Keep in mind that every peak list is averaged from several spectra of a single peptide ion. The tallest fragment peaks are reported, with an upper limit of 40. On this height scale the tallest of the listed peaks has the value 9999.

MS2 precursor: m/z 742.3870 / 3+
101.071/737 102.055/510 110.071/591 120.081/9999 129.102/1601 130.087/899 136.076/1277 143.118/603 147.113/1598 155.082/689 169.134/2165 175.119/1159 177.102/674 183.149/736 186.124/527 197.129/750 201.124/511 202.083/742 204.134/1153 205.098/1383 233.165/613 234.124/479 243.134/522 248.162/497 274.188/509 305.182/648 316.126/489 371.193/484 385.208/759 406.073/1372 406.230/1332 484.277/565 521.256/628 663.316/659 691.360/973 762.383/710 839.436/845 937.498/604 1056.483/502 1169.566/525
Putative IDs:
1. FGFPVGPIQLLDEVGIDTGTK and a sodium ion in place of a proton (+21.982 Da), position not fixed by the fragments, confident
Protein's organism: Escherichia coli
Peak identities:
101.071	imm Q
120.081	imm F
129.102	y1-H2O
130.087	y1-NH3
147.113	y1
155.082	internal GP
169.134	internal PV-CO
177.102	a2
197.129	internal PV
205.098	b2
248.162	y2
305.182	y3
385.208	internal VGID
406.230	y4
521.256	y5
691.360	y7
839.436	y16++
937.498	y18++
1056.483	y10
1169.566	y11

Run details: Organism of origin: Escherichia coli. Dissociation method: HCD.